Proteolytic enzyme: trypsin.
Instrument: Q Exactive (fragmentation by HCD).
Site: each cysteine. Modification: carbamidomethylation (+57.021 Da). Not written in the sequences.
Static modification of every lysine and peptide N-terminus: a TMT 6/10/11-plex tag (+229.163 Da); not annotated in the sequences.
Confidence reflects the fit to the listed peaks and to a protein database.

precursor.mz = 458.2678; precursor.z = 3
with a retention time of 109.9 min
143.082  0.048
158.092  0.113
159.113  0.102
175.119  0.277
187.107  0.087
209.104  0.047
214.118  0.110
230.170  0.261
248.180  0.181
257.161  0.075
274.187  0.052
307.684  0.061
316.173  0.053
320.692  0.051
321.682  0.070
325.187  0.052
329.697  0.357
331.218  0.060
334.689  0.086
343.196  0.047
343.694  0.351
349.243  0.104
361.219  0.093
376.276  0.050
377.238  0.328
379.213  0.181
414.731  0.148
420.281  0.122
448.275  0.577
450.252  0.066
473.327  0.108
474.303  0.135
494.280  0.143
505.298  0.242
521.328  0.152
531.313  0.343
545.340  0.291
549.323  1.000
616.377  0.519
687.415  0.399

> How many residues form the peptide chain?
Number of residues: 11.

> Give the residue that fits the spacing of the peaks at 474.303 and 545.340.
Gap of 71.037 observed, consistent with residue mass 71.037 for alanine (A).

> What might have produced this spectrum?
FATHAAALSVR (confidence 0.99)

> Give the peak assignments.
- y1 +R, 175.119
- y2 +V, 274.187
- y3 +S, 361.219
- y4 +L, 474.303
- y5 +A, 545.340
- y6 +A, 616.377
- y7 +A, 687.415
- b1 +F, 377.238
- b2 +A, 448.275
- b3 +T, 549.323
- b4++ +H, 343.694
- b5++ +A, 379.213
- b6++ +A, 414.731
- b7++ +A, 450.252
- y1-NH3, 158.092
- y2-NH3, 257.161
- b3-H2O, 531.313
- b4-H2O++, 334.689
- a1, 349.243
- a2, 420.281
- a3, 521.328
- int(AA), 143.082
- int(SV-CO), 159.113
- int(SV), 187.107
- int(HA), 209.104
- int(AAA), 214.118
- int(AALS), 343.196
- tag ion, 230.170